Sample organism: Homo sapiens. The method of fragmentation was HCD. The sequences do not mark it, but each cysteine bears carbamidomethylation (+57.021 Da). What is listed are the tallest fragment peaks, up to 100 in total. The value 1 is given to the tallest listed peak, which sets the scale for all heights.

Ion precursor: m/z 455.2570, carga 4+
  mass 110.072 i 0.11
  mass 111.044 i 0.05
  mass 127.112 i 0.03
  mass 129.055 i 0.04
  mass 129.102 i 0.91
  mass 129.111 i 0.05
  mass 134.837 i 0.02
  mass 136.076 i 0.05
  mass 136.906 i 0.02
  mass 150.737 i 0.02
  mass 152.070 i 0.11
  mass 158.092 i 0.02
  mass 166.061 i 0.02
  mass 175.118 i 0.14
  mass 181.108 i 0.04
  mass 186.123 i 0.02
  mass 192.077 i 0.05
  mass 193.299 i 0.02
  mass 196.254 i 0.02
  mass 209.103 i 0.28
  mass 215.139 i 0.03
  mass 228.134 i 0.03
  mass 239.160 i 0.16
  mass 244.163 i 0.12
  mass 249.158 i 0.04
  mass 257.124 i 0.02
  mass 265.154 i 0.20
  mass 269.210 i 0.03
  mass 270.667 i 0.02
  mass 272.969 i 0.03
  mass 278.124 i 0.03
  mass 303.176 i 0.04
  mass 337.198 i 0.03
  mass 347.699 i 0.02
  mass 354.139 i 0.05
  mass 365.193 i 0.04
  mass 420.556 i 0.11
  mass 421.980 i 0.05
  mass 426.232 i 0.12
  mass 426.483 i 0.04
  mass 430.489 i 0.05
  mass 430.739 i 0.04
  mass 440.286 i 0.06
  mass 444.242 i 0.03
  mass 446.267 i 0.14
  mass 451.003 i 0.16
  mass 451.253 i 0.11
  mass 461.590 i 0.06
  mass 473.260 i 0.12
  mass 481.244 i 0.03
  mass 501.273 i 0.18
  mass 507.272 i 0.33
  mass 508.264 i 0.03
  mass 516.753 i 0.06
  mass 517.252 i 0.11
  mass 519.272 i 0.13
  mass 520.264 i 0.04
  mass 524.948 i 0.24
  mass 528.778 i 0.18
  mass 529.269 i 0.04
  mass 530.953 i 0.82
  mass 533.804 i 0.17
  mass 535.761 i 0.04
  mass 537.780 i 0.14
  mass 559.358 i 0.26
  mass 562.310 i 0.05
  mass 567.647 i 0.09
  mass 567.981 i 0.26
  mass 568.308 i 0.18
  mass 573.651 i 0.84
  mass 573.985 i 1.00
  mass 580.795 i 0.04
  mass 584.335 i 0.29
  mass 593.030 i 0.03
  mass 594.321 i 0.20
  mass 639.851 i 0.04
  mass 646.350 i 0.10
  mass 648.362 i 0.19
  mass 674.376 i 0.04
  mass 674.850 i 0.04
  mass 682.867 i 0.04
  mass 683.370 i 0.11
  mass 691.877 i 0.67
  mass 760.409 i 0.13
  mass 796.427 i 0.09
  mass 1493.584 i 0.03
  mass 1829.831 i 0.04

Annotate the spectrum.
y1 +R at 175.118 | y4 +GTL at 446.267 | y5 +L at 559.358 | y6 +D at 674.376 | y9^2 +HRV at 533.804 | y10^2 +T at 584.335 | y11^2 +Q at 648.362 | y12^2 +S at 691.877 | y12^3 at 461.590 | y13^2 +H at 760.409 | y13^3 at 507.272 | y14^3 +A at 530.953 | y15^3 +K at 573.651 | y15^4 at 430.489 | b11^3 at 420.556 | y1-17 at 158.092 | y3-18^2 at 186.123 | y11-17^2 at 639.851 | y12-18^2 at 682.867 | y12-17^2 at 683.370 | precursor-17^4 at 451.003 | int(AH-28) at 181.108 | int(AH) at 209.103 | int(TL) at 215.139 | int(KAH) at 337.198 | int(HRVD) at 508.264 | imm(H) at 110.072 | imm(R) at 129.111 | y15^4 M+1 at 430.739 | precursor-17^4 M+1 at 451.253 | y15^3 M+1 at 573.985

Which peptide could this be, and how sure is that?
VKAHSQTHRVDLGTLR, confident